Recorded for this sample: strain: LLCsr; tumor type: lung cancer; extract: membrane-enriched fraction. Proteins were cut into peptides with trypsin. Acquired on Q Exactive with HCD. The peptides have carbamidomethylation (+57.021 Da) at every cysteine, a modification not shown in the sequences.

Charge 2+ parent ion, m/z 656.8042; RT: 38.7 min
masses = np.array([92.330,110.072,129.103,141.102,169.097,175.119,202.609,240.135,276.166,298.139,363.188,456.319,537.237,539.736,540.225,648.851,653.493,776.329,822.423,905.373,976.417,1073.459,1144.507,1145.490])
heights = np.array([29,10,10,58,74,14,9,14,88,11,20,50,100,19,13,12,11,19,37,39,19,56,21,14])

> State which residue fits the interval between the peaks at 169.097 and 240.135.
The interval measures 71.038 and matches alanine (A), residue mass 71.037.

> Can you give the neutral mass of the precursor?
From (m/z − 1.00728) × 2 we get 1311.594 Da.

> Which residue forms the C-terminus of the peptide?
R (arginine).

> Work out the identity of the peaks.
* 175.119 = y1 +R
* 276.166 = y2 +T
* 776.329 = y7
* 905.373 = y8 +E
* 976.417 = y9 +A
* 1073.459 = y10 +P
* 537.237 = y10^2+
* 1144.507 = y11 +A
* 169.097 = b2 +AP
* 240.135 = b3 +A
* 141.102 = a2
* 298.139 = int(PAE)

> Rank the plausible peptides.
APAPAEGCAPDTR, confident, 99%

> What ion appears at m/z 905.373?
At m/z 905.373: y8, corresponding to the last 8 residues (EGCAPDTR), charge 1+.

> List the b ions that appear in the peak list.
b2 and b3.

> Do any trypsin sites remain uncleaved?
Count: 0.